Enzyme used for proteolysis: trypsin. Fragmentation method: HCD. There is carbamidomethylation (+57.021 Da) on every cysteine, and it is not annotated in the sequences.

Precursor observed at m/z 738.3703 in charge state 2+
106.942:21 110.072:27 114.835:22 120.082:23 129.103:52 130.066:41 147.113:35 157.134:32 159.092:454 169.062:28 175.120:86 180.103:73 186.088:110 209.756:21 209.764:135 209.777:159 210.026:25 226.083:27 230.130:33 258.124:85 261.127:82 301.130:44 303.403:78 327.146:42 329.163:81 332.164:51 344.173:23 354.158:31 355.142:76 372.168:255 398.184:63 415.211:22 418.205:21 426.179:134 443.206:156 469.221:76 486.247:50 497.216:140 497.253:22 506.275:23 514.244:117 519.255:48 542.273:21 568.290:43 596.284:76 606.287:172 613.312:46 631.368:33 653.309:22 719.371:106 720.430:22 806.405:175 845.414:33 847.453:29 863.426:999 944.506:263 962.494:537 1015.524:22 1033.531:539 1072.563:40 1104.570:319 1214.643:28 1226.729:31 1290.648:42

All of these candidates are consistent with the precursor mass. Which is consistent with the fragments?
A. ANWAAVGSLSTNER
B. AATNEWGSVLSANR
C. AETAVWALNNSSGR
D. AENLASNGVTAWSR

ANWAAVGSLSTNER, option A. Matched fragment ions of the b and y series: 16 for A, 1 for B, 1 for C and 2 for D.

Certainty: secure
Fragment matches:
  159.092 immonium W
  169.062 b2-NH3
  175.120 y1
  186.088 b2
  230.130 int WA-CO
  258.124 int WA
  301.130 int NW
  329.163 int WAA
  344.173 a3
  354.158 b3-H2O
  355.142 b3-NH3
  372.168 b3
  415.211 a4
  418.205 y3
  426.179 b4-NH3
  443.206 b4
  486.247 a5
  497.216 b5-NH3
  514.244 b5
  519.255 y4
  596.284 b6-NH3
  606.287 y5
  613.312 b6
  653.309 b7-NH3
  719.371 y6
  806.405 y7
  845.414 y8-H2O
  863.426 y8
  962.494 y9
  1015.524 y10-H2O
  1033.531 y10
  1104.570 y11
  1290.648 y12